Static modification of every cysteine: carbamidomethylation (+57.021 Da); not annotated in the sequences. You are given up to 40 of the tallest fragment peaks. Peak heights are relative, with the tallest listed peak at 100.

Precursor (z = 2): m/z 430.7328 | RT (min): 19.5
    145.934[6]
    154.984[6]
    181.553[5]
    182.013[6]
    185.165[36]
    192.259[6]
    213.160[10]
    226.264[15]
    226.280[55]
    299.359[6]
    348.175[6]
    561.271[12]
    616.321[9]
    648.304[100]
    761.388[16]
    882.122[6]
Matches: {"VLSSQNGR": "probable"}
Modifications: none
Calculated mass: 859.4512 Da
Error: -0.2 ppm
Intensity explained: 58%
Backbone bonds with an ion: 3 of 7
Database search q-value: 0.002
Neutral mass: 859.451 Da
Assignments:
561.271,y5
648.304,y6
761.388,y7
213.160,b2
185.165,a2

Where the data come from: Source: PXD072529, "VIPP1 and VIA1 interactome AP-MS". Species listed for the study: Synechocystis sp. PCC 6803 and Chlamydomonas reinhardtii. Sample details: extract: co-immunoprecipitation eluate, in-gel trypsin digest. Protein digestion was performed with trypsin. Fragmentation by HCD.